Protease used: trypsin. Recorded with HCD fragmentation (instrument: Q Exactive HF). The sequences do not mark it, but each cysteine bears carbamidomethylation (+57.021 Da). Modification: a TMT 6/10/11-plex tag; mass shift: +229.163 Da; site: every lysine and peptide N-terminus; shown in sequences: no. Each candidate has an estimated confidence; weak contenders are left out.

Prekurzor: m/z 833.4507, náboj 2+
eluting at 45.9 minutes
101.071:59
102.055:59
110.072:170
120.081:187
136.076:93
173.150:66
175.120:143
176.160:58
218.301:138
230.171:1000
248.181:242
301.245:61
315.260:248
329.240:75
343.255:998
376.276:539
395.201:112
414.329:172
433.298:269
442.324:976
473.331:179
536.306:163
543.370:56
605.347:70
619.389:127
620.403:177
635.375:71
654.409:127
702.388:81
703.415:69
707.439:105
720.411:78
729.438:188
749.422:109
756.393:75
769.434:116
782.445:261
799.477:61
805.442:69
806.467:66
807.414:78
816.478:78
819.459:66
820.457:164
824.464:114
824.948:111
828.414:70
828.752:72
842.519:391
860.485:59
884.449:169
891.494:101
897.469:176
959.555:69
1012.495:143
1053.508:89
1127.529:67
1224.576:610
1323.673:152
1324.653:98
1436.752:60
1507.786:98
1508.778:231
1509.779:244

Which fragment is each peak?
y1 +K: 376.28
y2 +G: 433.30
y4 +YW: 782.45
y5 +D: 897.47
y6 +D: 1012.50
y7 +D: 1127.53
y8 +P: 1224.58
b1 +L: 343.26
b2 +V: 442.32
b4 +PD: 654.41
b5 +D: 769.43
a1: 315.26
a2: 414.33
immonium Y: 136.08
tag ion: 230.17

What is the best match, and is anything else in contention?
LVPDDDYWGK
Probability: 0.99

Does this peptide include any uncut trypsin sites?
Count: 0.